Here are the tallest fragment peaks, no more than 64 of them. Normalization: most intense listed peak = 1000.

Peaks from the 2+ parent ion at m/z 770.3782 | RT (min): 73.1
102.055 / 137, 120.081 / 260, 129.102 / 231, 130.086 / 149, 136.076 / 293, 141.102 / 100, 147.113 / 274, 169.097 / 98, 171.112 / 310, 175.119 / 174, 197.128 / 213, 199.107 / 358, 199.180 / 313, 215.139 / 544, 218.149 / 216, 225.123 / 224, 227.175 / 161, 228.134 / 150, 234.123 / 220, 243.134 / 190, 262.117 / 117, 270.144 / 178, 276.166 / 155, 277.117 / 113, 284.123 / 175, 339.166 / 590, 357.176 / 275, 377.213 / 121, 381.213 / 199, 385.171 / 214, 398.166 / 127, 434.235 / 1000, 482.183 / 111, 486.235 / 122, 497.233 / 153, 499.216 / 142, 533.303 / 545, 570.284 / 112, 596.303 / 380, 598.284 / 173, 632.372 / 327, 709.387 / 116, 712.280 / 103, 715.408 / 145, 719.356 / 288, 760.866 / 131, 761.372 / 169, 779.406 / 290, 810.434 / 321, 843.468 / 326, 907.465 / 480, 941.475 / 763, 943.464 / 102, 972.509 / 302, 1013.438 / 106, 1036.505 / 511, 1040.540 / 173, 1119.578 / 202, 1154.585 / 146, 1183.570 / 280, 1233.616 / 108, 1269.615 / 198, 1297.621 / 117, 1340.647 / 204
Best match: ELNFEQM[Oxidation]VVGTTR
Probability: 99%
Runners-up: none
Chemical formula: C65H106N18O23S
Error: +1.3 ppm
Bond coverage: 11 of 12
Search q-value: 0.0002
Fragment annotation:
m/z 102.055: a1
m/z 120.081: immonium F
m/z 175.119: y1
m/z 215.139: a2
m/z 225.123: b2-H2O
m/z 228.134: LN internal
m/z 234.123: NF-CO internal
m/z 243.134: b2
m/z 262.117: NF internal
m/z 276.166: y2
m/z 277.117: FE internal
m/z 339.166: b3-H2O
m/z 357.176: b3
m/z 377.213: y3
m/z 434.235: y4
m/z 486.235: b4-H2O
m/z 533.303: y5
m/z 632.372: y6
m/z 715.408: y7-CH4SO
m/z 761.372: precursor-H2O^2
m/z 779.406: y7
m/z 843.468: y8-CH4SO
m/z 907.465: y8
m/z 972.509: y9-CH4SO
m/z 1036.505: y9
m/z 1119.578: y10-CH4SO
m/z 1183.570: y10
m/z 1233.616: y11-CH4SO
m/z 1297.621: y11
Further peaks fit a co-eluting peptide: TPADNVMTISQYAK, charge 2, m/z 769.88; its peaks: y1 147.113, b2 199.107, y2 218.149, b3 270.144, y3 381.213, b4 385.171, b5 499.216, y5 596.303, b6 598.284, y6 709.387, y7 810.434, y8 941.475, y9 1040.540, y10 1154.585, y11 1269.615, y12 1340.647

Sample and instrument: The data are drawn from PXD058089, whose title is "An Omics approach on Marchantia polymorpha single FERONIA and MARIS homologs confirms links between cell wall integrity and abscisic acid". Organism of origin: Marchantia polymorpha. Experimental condition: run type: fraction series; material: thallus with rhizoids; pooled conditions: Tak-1, Tak-2, Mpfer-1, Mpmri-1; extract: strong cation exchange fractionation; fraction: SCX fraction 5. The peptides result from digestion with trypsin. MS2 spectra: HCD, acquired on Q Exactive Plus.